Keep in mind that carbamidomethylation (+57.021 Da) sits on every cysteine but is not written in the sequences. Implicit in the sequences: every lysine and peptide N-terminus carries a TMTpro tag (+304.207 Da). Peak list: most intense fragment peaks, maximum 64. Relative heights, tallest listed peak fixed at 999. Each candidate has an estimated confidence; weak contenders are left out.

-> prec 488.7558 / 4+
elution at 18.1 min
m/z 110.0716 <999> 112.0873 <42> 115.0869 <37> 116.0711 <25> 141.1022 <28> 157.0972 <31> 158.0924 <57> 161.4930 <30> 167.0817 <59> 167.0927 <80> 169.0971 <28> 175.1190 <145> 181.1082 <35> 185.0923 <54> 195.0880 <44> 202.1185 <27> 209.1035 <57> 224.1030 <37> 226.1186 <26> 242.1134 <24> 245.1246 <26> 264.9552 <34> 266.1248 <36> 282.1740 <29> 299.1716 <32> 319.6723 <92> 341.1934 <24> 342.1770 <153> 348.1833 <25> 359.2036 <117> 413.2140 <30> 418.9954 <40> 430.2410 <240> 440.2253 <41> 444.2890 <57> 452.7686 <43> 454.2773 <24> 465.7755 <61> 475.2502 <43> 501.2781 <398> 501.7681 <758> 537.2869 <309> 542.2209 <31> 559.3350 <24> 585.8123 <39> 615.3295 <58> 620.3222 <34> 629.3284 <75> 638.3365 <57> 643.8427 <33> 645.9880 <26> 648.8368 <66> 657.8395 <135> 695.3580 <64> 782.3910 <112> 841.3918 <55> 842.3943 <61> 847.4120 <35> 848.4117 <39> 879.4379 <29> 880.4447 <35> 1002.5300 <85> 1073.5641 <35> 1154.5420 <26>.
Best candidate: RPQGGSDAPSGHAAPSR (0.99)
Modified residues: only the fixed ones
Elemental formula: C74[13C]7H131N27[15N]2O27
Calculated monoisotopic mass: 1950.9945 Da
Precursor error: -0.2 ppm
Matched intensity: 85%
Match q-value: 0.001
From protein: Isoform 2 of Zinc finger protein 414 (ZNF414, Q96IQ9-2)
Location: 299-315
Peak annotations: 110.0716 immonium H, 112.0873 immonium R-NH3, 141.1022 int AP-CO, 157.0972 int PS-CO, 158.0924 y1-NH3, 167.0817 int PS-H2O, 167.0927 int GH-CO, 169.0971 int AP, 175.1190 y1, 181.1082 int HA-CO, 185.0923 int PS, 195.0880 int GH, 209.1035 int HA, 224.1030 int PSG-H2O, 226.1186 int PQ, 242.1134 int PSG, 245.1246 y2-NH3, 266.1248 int GHA, 319.6723 y6^2+, 341.1934 y3-H2O, 342.1770 y3-NH3, 348.1833 y7^2+, 359.2036 y3, 413.2140 y4-NH3, 430.2410 y4, 440.2253 y9^2+, 501.2781 y5, 501.7681 b7^2+, 537.2869 b8^2+, 542.2209 int PQGGSD, 585.8123 b9^2+, 620.3222 y6-H2O, 629.3284 b10^2+, 638.3365 y6, 648.8368 b11-H2O^2+, 657.8395 b11^2+, 695.3580 y7, 782.3910 y8, 879.4379 y9, 880.4447 b16-H2O^2+, 1002.5300 b7, 1073.5641 b8

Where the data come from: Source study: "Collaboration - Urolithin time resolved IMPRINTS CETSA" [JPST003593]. Organism: Homo sapiens. Digestion protease: trypsin. Fragment spectra were generated by HCD and measured on Q Exactive.